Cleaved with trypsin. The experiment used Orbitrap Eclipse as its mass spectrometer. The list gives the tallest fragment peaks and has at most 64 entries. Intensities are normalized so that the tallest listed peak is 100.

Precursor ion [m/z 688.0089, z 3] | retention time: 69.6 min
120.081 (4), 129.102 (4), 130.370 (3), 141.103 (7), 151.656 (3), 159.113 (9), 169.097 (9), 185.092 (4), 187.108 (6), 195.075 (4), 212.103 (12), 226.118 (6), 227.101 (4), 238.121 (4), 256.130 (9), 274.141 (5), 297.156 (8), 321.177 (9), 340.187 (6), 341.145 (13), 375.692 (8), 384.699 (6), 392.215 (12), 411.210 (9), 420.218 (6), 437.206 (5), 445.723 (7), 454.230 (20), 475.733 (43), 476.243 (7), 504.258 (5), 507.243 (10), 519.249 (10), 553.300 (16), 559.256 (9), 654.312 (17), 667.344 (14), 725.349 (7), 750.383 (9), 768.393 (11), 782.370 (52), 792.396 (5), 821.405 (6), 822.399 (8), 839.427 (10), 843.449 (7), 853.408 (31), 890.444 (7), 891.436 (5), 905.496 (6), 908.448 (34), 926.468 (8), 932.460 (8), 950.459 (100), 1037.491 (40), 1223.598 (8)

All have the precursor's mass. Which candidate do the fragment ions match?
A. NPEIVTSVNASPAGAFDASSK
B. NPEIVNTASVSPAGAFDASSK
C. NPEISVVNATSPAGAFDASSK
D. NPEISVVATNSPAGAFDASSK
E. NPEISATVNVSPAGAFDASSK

Final answer: B, NPEIVNTASVSPAGAFDASSK. Count the b and y ions that match: 15 for A, 20 for B, 14 for C, 14 for D and 15 for E.

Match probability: 99%
Identified fragments:
  120.08 imm. F
  129.10 y1-H2O
  141.10 PA-CO internal
  159.11 SV-CO internal
  169.10 PA internal
  185.09 SP internal
  187.11 SV internal
  195.08 b2-NH3
  212.10 b2
  226.12 PAG internal
  227.10 PE internal
  238.12 SPA-H2O internal
  256.13 SPA internal
  274.14 SVS internal
  297.16 PAGA internal
  321.18 y3
  340.19 PEI internal
  341.15 b3
  392.22 y4
  437.21 b4-NH3
  454.23 b4
  475.73 y10++
  507.24 y5
  519.25 y11++
  553.30 b5
  559.26 PAGAFD internal
  654.31 y6
  667.34 b6
  725.35 y7
  750.38 b7-H2O
  768.39 b7
  782.37 y8
  822.40 b8-NH3
  839.43 b8
  853.41 y9
  908.45 b9-H2O
  926.47 b9
  950.46 y10
  1037.49 y11
  1223.60 y13